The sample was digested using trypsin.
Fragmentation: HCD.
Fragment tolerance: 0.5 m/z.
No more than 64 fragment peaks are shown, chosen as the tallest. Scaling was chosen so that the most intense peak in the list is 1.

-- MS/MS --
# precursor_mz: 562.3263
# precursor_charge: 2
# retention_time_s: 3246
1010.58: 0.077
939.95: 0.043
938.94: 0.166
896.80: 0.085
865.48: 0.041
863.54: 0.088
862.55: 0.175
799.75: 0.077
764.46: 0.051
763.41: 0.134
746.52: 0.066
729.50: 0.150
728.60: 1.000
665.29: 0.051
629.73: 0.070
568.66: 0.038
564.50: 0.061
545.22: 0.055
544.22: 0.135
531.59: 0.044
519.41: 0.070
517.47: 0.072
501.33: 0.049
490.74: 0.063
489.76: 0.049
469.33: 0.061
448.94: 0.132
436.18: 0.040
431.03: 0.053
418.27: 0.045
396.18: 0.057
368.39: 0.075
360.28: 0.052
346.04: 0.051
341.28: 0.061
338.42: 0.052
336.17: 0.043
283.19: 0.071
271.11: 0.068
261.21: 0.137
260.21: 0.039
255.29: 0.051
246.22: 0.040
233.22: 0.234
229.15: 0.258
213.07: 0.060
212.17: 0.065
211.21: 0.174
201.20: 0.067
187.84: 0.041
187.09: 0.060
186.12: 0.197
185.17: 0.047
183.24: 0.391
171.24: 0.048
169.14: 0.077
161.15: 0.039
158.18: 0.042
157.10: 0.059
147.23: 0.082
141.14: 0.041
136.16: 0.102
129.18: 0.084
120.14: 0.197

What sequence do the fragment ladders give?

For precursor m/z 562.3263 and charge 2+: neutral mass 1122.638 Da.

Starting from water plus a proton (19.018), the y series reads from the C-terminus:
y1 147.23: +128.21 = K/Q
y2 260.21: +112.98 = L/I
y4 418.27: +158.06 = maybe A + S, or G + T; order not shown
y5 517.47: +99.20 = V
y7 728.60: +211.13 = maybe N + P; order not shown
y9 938.94: +210.34 = maybe L/I + P; order not shown
The last y ion falls 184.71 short of MH+, which corresponds to maybe A + N, or G + K/Q; order not shown

For the b series, read from the N-terminus and start from a proton (1.007):
b2 186.12: +185.11 = maybe A + N, or G + K/Q; order not shown
b3 283.19: +97.07 = P
b4 396.18: +112.99 = L/I
b(n) 763.41: +367.23 = a gap of unknown composition
Step from the last b ion to MH+ less water: 342.22 = maybe R + W; order not shown

Between the cleavages of b 763.41 and y 418.27, by the precursor mass: 57.03 = G
Between the cleavages of b 763.41 and y 260.21, by the precursor mass: 101.03 = T

These steps get as far as [gap 185.11]PL[gap 211.13]VGTL(K/Q), leaving the gaps open. L stands for leucine or isoleucine, which have the same mass.

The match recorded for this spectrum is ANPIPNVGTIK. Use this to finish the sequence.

AN weighs 185.080, for the gap of 185.11.
PN weighs 211.096, for the gap of 211.13.
Whole peptide: calculated 1122.640 Da, measured 1122.638.

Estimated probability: 0.99
Peak assignments: y7+ 728.60; b2+ 186.12; y9+ 938.94; y7+ M+1 729.50; b8+ 763.41; y1-H2O+ 129.18; y1+ 147.23; b2-NH3+ 169.14; a4+ 368.39; y5+ 517.47; b3+ 283.19; b8-NH3+ 746.52; b4+ 396.18; b8+ M+1 764.46; a3+ 255.29; y4+ 418.27; y9+ M+1 939.95; y2+ 260.21